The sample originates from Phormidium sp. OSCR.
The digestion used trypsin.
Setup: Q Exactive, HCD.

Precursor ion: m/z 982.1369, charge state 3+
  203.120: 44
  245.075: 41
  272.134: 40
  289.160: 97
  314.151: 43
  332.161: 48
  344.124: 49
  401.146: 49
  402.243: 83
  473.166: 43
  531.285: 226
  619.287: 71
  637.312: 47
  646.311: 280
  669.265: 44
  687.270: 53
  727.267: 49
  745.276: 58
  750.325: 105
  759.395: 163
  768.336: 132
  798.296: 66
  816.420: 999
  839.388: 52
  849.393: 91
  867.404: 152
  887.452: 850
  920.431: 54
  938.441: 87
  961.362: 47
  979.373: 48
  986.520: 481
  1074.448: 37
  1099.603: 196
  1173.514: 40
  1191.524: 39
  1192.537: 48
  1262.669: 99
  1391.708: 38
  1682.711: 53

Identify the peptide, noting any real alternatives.
MVTYC(+57.02)LVAGGTGPMDEYLVAGIDEINR (confident)

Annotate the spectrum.
mz,ion
203.120,a2
245.075,DE internal
272.134,y2-NH3
289.160,y2
314.151,b3-H2O
332.161,b3
344.124,PMD internal
401.146,GPMD internal
402.243,y3
473.166,PMDE internal
531.285,y4
646.311,y5
750.325,b6-H2O
759.395,y6
768.336,b6
816.420,y7
849.393,b7-H2O
867.404,b7
887.452,y8
920.431,b8-H2O
938.441,b8
986.520,y9
1099.603,y10
1192.537,b12-H2O
1262.669,y11
1391.708,y12
1682.711,b16